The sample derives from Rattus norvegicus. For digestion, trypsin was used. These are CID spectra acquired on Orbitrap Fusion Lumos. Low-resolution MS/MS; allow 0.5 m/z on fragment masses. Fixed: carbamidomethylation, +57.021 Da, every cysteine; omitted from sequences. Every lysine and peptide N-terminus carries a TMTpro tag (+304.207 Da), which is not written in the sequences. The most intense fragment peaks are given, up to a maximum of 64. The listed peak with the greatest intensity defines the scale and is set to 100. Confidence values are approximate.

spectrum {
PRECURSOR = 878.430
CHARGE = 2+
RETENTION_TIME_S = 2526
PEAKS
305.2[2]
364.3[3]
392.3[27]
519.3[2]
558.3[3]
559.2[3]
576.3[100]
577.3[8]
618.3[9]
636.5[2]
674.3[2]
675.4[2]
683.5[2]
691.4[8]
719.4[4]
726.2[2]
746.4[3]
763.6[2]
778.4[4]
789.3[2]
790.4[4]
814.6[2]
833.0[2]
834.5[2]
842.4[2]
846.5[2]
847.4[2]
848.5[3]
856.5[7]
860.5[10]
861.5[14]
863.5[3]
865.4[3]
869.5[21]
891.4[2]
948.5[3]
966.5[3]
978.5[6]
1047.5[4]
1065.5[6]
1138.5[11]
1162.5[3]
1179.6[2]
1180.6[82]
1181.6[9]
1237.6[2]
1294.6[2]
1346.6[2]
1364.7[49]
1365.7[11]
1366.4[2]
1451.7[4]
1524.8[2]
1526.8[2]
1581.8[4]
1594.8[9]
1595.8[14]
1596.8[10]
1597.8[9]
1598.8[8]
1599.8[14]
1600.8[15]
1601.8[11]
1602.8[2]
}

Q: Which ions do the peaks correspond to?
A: 519.3: y5; 576.3: y6; 691.4: y7; 790.4: y8; 891.4: y9; 978.5: y10; 1138.5: y11; 1364.7: y13; 392.3: b1; 618.3: b3; 778.4: b4; 865.4: b5; 966.5: b6; 1065.5: b7; 1180.6: b8; 1237.6: b9; 1294.6: b10; 1581.8: b13; 558.3: y6-H2O; 559.2: y6-NH3; 1346.6: y13-H2O; 847.4: b5-H2O; 948.5: b6-H2O; 1047.5: b7-H2O; 1162.5: b8-H2O; 364.3: a1; 869.5: precursor-H2O 2+; 577.3: y6 isotope; 1181.6: b8 isotope; 1365.7: y13 isotope

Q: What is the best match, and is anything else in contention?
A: SPECSTVDGGSTVR
Assignment confidence: high, 99%
Next best: none found

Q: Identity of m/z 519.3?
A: Ion y5 is the peak at m/z 519.3: the last 5 residues (GSTVR), charge 1+.

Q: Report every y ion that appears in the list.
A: y5, y6, y7, y8, y9, y10, y11 and y13.

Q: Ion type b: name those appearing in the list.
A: b1, b3, b4, b5, b6, b7, b8, b9, b10 and b13.